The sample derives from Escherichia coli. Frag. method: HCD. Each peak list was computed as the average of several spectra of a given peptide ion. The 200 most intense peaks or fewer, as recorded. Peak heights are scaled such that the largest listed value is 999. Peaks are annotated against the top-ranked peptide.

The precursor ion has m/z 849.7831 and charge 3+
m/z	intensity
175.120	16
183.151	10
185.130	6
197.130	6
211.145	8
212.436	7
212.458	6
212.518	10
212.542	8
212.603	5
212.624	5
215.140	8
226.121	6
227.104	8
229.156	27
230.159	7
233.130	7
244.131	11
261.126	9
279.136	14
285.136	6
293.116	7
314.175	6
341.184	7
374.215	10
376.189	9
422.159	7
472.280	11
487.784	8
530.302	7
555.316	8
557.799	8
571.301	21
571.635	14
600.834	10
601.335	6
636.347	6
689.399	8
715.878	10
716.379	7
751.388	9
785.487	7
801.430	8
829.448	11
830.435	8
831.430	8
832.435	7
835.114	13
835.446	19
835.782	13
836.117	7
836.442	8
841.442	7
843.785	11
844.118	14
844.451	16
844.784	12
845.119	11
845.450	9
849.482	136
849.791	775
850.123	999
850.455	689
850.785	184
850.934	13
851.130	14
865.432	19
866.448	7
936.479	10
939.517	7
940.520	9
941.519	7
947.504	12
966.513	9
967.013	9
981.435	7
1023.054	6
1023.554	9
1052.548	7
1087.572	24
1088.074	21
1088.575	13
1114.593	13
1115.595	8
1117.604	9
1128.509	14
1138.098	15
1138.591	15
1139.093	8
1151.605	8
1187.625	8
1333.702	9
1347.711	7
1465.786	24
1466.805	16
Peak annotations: 175.120 -> y1, 374.215 -> y3, 947.504 -> y8, 1117.604 -> y10, 1347.711 -> y12, 487.784 -> b9++, 600.834 -> b11++, 715.878 -> b13++, 751.388 -> b14++, 966.513 -> b18++, 1023.054 -> b19++, 1087.572 -> b20++, 1151.605 -> b21++, 1138.098 -> y20-NH3++, 801.430 -> b8-NH3, 843.785 -> prec-H2O+++, 849.791 -> prec+++, 226.121 -> int(TAA-H2O), 244.131 -> int(TAA), 601.335 -> b11++ iso1, 716.379 -> b13++ iso1, 844.118 -> prec-H2O+++ iso1, 844.451 -> prec-H2O+++ iso2, 844.784 -> prec-H2O+++ iso3, 850.123 -> prec+++ iso1, 850.455 -> prec+++ iso2, 850.785 -> prec+++ iso3, 967.013 -> b18++ iso1, 1023.554 -> b19++ iso1, 1088.074 -> b20++ iso1, 1088.575 -> b20++ iso2, 1138.591 -> y20-NH3++ iso1, 1139.093 -> y20-NH3++ iso2
Potential peptides: {"AAITAAYRRPETEAVSMLLEQAR": "very likely"}
Modified residues: none
Formula: C109H183N33O35S
Calculated mass: 2546.3275 Da
Bond coverage: 10 of 22
Protein match: Bifunctional protein PutA (putA, P09546)
Taxon: Escherichia coli
Residues the ladder does not order: A1-R9, P10-E11, T12-E13, S16-L18